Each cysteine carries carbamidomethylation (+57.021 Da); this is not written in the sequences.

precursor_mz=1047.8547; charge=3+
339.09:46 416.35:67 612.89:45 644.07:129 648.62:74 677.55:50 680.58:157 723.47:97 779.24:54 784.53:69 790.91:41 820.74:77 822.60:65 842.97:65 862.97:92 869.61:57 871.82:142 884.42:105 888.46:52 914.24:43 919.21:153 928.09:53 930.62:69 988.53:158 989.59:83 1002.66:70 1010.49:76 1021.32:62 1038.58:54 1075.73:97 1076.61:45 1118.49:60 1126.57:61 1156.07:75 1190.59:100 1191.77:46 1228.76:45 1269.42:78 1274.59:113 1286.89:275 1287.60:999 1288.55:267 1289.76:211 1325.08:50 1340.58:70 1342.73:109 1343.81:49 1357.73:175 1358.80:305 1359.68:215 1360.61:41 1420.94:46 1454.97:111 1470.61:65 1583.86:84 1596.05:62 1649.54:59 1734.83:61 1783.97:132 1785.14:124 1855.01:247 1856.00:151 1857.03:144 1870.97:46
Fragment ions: 416.35: y3, 988.53: y9, 1190.59: y11, 1287.60: y12, 1358.80: y13, 1075.73: y20++, 871.82: y25+++, 1357.73: y26++, 1228.76: b12, 1454.97: b14, 1583.86: b15, 842.97: b16++, 1783.97: b17, 1855.01: b18, 928.09: b18++, 1340.58: y13-H2O, 919.21: b18-H2O++, 989.59: y9 isotope, 1191.77: y11 isotope, 1288.55: y12 isotope, 1359.68: y13 isotope, 1785.14: b17 isotope, 1856.00: b18 isotope
Leading candidate: LVQSTDGYAGHVIIETVAPN[Deamidated]SPAAM[Oxidation]ADLQR (0.75); alternatively anything else (0.25)

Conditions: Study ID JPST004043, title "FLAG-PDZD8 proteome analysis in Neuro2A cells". Biological source: Mus musculus. Recorded for this sample: strain: Neuro2A; material: anti-FLAG immunoprecipitate from whole cell extract; extract: anti-FLAG affinity purification, SDS-PAGE. Digested with trypsin. Instrument for these spectra: LTQ Orbitrap. MS2 resolution: low (0.5 m/z tolerance).